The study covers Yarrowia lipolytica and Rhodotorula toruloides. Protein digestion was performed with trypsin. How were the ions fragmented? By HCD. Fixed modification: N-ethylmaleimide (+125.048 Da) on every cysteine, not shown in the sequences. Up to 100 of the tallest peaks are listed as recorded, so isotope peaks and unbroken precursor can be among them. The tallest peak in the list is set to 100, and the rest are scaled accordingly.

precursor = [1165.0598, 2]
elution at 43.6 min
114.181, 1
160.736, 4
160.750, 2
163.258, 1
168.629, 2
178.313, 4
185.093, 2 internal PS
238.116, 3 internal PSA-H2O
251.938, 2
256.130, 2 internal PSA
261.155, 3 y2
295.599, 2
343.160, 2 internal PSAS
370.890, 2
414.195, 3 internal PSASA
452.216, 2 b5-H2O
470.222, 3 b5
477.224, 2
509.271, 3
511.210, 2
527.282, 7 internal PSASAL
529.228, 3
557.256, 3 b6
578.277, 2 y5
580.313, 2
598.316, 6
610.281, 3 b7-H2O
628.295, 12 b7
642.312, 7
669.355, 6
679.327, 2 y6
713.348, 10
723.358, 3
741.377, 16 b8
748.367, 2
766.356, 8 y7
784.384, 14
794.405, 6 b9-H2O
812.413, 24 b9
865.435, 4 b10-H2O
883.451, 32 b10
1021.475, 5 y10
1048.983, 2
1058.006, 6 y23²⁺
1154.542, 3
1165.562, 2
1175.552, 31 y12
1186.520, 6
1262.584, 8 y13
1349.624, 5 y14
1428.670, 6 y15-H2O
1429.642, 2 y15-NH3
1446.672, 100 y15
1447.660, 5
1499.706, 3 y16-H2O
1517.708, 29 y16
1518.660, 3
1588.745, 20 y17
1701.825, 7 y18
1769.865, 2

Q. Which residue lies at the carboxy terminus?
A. Residue: lysine (K).

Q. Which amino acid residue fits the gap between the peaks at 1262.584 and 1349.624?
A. Observed difference: 87.040. Matching residue: serine (S). Residue mass: 87.032.

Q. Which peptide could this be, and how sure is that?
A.
  VDPSASALAAPSSPGPSASTTTDNK (prob. 0.99)

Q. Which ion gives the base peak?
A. The peak at m/z 1446.672 is assigned to y15, which represents the last 15 residues (PSSPGPSASTTTDNK), charge 1+.

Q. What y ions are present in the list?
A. y2, y5, y6, y7, y10, y12, y13, y14, y15, y16, y17, y18 and y23.